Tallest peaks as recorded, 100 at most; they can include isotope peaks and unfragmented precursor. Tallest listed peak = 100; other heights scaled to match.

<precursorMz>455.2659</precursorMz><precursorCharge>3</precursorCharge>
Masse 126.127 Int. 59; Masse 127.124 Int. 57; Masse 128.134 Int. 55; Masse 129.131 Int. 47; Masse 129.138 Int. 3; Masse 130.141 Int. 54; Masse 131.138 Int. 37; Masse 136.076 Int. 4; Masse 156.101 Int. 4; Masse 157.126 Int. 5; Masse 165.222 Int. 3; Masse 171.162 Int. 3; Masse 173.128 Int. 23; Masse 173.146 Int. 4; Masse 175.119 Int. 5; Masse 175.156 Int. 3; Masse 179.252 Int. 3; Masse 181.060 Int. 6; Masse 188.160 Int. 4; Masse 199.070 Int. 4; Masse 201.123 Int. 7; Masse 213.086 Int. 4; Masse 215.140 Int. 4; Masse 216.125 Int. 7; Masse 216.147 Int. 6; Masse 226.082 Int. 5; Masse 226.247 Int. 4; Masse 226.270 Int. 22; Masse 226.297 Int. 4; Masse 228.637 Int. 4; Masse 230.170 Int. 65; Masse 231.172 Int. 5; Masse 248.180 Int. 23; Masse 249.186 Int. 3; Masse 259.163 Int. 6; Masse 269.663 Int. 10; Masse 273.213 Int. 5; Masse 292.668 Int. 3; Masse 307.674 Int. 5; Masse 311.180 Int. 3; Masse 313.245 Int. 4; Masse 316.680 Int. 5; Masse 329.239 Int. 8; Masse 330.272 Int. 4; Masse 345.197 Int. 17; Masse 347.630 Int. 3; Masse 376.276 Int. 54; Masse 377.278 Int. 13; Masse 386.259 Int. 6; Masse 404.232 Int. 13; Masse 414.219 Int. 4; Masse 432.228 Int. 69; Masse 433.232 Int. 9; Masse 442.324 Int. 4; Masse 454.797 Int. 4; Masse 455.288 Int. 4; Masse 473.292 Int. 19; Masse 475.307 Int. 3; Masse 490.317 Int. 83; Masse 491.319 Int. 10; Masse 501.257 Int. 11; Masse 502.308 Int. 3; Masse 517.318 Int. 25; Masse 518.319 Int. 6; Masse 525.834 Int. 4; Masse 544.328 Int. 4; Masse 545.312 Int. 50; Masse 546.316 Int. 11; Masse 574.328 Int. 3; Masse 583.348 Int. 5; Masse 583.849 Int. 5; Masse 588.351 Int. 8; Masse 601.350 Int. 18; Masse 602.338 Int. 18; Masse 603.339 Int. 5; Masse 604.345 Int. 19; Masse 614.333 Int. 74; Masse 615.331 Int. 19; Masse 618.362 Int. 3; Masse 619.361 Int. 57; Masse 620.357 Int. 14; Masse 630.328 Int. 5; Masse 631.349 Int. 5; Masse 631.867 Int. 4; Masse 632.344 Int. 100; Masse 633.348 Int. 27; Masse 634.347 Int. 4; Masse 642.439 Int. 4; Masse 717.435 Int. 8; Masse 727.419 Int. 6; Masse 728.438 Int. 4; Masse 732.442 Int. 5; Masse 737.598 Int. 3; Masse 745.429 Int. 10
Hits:
- (tmt)-DSISIENK(tmt) 99%
Share of listed intensity explained: 80%
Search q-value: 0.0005
From protein: Peptidyl-prolyl cis-trans isomerase FKBP9 (FKBP9, O95302)
Measured neutral mass: 1362.776 Da
Fragment annotation: b4 632.344, y2 490.317, b4-H2O 614.333, b2 432.228, tag ion 230.170, reporter 126.127, reporter 127.124, y3 619.361, reporter 128.134, reporter 130.141, y1 376.276, b3 545.312, reporter 129.131, reporter 131.138, b4 13C 633.348, a3 517.318, SI-CO internal 173.128, a4 604.345, y2-NH3 473.292, b4-H2O 13C 615.331, y3-NH3 602.338, y3-H2O 601.350, b1 345.197, y1 13C 377.278, a2 404.232, b3 13C 546.316, y2 13C 491.319, b5 745.429, b2 13C 433.232, a5 717.435, SI internal 201.123, a3 13C 518.319, b5-H2O 727.419, y4 732.442, tag ion 13C 231.172, y3-NH3 13C 603.339, b4 13C2 634.347, b2-H2O 414.219, reporter 129.138

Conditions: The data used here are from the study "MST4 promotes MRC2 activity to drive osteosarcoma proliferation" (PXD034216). Origin (species): Homo sapiens. Conditions of this sample: strain: SaOS-2; material: osteosarcoma cells; tmt mix: MST4 overexpression and empty vector control, three replicates each. Digestion enzyme: trypsin. Fragmentation was carried out by HCD, with Orbitrap Fusion as the instrument.